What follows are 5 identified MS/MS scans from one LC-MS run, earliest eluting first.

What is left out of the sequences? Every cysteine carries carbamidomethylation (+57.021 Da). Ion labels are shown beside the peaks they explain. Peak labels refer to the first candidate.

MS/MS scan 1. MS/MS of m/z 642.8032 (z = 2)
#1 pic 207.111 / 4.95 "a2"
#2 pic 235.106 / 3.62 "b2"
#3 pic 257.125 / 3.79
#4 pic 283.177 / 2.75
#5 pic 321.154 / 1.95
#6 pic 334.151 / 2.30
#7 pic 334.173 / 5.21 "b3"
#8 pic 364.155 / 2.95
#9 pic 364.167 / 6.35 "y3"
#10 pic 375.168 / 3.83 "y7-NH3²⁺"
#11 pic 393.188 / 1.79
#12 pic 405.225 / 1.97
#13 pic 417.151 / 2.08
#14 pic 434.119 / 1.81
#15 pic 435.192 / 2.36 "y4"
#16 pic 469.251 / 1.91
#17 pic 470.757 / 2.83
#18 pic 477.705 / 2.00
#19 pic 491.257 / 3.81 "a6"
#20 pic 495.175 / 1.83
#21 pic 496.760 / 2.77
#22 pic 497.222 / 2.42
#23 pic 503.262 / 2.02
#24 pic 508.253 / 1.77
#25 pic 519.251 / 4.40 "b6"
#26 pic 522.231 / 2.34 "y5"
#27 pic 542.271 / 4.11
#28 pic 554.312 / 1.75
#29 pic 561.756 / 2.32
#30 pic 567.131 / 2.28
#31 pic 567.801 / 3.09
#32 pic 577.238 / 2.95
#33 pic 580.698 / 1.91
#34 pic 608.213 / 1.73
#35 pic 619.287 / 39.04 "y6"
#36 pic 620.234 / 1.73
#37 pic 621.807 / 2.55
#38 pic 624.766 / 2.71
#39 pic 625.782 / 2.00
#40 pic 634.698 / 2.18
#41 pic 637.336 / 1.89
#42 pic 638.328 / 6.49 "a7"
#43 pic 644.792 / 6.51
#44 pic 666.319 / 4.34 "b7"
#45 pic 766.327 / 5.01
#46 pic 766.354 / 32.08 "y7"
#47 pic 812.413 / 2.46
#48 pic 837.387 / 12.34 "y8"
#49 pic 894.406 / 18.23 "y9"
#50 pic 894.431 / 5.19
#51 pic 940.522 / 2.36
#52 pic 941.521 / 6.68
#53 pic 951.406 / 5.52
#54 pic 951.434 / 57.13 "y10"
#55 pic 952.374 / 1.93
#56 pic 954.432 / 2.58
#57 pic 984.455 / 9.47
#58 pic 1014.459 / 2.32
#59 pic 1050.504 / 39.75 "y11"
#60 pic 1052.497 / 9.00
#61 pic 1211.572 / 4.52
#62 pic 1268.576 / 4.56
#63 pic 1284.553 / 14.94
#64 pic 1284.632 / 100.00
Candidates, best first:
1. AYVGGAFPSACGK [near certain]

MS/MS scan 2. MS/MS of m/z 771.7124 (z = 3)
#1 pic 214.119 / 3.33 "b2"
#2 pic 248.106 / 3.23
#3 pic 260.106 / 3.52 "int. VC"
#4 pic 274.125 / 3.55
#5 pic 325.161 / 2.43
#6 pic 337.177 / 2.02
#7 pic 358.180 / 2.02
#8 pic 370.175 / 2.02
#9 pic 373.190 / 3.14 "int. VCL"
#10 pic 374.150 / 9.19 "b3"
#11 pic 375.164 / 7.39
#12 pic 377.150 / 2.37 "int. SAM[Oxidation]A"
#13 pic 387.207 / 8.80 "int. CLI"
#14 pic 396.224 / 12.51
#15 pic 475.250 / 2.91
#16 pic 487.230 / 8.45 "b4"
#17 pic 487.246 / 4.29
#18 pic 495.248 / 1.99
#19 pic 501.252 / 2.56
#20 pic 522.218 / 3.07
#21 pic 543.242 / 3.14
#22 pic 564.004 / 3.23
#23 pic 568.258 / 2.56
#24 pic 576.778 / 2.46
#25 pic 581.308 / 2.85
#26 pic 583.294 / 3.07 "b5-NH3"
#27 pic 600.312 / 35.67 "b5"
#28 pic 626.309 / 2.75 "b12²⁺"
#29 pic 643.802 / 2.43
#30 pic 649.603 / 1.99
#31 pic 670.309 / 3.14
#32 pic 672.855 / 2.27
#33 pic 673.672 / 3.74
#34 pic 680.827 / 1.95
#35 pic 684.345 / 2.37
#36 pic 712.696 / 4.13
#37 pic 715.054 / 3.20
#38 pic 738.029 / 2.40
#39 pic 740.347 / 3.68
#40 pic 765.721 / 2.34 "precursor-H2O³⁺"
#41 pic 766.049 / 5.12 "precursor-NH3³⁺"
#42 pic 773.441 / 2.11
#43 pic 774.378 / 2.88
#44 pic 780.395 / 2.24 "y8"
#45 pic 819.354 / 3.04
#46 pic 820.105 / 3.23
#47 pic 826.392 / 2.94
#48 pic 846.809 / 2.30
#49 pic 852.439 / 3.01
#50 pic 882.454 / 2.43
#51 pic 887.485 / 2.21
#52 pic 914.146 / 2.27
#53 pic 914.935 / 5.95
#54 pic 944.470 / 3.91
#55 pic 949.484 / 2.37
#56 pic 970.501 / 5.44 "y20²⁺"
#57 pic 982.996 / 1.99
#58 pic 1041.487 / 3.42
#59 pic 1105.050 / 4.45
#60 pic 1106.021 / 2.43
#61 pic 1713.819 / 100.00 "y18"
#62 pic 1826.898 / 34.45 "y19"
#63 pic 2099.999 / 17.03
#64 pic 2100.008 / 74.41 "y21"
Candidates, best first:
1. NVCLIPTSAHGTNPASSAM[Oxidation]AGLK [very likely]

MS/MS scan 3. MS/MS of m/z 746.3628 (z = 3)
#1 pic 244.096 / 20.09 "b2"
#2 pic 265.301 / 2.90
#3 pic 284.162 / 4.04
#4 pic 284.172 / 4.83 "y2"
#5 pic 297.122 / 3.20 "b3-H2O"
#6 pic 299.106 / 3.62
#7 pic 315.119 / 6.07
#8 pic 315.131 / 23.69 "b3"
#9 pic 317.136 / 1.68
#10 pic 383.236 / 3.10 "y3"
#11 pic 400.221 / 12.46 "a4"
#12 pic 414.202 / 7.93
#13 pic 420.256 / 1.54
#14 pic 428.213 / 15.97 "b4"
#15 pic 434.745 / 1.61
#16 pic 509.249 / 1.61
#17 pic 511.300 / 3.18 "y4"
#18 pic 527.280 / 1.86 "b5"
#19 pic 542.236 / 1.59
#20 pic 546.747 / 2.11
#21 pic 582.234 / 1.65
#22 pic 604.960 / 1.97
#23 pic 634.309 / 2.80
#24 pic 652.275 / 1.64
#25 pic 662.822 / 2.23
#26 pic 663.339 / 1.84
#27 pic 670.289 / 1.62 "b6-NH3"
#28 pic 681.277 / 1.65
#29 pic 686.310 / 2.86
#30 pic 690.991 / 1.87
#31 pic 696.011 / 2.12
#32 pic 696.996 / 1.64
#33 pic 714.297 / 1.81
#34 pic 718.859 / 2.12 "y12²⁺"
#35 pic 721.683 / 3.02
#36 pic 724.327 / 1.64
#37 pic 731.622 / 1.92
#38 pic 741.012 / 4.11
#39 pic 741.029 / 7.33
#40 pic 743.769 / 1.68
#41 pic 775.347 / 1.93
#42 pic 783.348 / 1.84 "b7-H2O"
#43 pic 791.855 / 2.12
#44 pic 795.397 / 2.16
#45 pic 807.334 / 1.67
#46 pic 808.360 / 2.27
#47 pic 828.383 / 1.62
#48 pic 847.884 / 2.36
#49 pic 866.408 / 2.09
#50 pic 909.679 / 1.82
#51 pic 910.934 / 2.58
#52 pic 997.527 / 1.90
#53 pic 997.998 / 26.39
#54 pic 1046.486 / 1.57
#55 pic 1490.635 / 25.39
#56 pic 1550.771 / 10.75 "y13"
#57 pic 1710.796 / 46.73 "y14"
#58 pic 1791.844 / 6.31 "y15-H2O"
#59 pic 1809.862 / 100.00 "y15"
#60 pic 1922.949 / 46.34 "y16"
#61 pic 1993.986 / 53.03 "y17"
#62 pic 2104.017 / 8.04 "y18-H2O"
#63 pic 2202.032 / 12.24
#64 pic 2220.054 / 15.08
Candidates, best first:
1. DQAIVCNIGHFDNEIQVHK [near certain]

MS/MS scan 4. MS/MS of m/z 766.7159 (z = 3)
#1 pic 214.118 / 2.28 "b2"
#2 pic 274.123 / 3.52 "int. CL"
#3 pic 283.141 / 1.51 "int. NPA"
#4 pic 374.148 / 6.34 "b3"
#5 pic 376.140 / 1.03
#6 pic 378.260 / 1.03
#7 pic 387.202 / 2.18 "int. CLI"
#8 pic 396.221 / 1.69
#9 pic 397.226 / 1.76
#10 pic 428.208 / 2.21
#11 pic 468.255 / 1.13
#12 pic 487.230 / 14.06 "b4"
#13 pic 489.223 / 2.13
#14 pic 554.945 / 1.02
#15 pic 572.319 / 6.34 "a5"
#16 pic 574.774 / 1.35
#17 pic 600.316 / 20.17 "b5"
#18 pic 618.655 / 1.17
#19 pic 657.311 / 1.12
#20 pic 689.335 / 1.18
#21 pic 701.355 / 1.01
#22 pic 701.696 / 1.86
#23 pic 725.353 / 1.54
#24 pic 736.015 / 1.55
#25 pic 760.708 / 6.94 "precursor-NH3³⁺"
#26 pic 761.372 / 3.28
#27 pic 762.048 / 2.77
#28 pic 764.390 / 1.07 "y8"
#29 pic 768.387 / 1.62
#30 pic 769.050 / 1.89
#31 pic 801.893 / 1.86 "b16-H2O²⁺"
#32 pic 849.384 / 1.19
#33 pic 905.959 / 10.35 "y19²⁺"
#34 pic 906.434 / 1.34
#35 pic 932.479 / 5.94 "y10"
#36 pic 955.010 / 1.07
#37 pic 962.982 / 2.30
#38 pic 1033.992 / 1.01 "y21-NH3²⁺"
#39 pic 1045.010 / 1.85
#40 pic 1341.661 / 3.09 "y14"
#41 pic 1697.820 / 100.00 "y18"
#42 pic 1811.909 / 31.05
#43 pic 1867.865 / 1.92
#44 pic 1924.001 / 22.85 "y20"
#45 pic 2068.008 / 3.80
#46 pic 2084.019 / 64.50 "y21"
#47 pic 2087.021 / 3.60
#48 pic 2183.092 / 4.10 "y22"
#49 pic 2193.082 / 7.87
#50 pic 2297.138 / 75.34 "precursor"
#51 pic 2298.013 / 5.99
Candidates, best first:
1. NVCLIPTSAHGTNPASSAMAGLK with an M+1 precursor [very likely]

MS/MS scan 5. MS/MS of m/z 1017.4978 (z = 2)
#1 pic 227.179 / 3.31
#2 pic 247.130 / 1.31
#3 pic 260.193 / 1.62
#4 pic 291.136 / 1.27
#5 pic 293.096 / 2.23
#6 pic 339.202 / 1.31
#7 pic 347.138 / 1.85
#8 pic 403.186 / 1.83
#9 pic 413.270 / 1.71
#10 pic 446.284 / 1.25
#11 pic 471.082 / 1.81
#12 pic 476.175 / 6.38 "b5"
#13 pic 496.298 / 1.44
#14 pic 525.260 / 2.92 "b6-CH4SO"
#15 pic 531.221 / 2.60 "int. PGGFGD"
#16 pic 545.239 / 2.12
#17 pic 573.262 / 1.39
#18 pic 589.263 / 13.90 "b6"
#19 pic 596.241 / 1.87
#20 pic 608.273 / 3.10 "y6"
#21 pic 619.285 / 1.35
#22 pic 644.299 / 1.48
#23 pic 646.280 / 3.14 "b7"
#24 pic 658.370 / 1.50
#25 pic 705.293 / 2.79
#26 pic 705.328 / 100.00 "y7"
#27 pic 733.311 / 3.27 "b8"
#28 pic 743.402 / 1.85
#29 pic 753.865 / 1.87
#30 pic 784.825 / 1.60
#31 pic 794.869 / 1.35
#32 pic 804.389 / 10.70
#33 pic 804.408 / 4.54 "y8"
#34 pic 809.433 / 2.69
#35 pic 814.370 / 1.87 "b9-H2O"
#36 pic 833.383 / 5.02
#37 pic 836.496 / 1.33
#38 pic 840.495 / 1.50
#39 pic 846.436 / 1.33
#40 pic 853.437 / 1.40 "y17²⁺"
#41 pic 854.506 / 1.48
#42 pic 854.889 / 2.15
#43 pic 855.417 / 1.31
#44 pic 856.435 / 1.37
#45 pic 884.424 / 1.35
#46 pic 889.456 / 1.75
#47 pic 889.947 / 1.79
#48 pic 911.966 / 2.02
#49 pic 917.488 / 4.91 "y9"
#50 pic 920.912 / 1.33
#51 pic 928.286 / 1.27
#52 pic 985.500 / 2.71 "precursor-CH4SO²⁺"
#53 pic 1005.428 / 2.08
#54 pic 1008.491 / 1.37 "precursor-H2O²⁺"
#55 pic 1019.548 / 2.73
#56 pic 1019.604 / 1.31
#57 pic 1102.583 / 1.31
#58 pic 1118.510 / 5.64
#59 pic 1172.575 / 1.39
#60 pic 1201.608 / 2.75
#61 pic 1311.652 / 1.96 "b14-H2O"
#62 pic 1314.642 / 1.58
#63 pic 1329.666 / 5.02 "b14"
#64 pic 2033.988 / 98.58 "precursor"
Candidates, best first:
1. GAEAM[Oxidation]IGSVDGILVPGGFGDR [very likely]

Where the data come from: Organism of origin: Akkermansia muciniphila ATCC BAA-835. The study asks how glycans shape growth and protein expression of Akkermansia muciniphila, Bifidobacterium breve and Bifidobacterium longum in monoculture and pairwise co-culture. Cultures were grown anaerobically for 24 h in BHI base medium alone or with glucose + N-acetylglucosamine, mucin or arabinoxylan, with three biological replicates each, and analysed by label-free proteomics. Protease for the digest: trypsin. These spectra were measured on timsTOF Pro.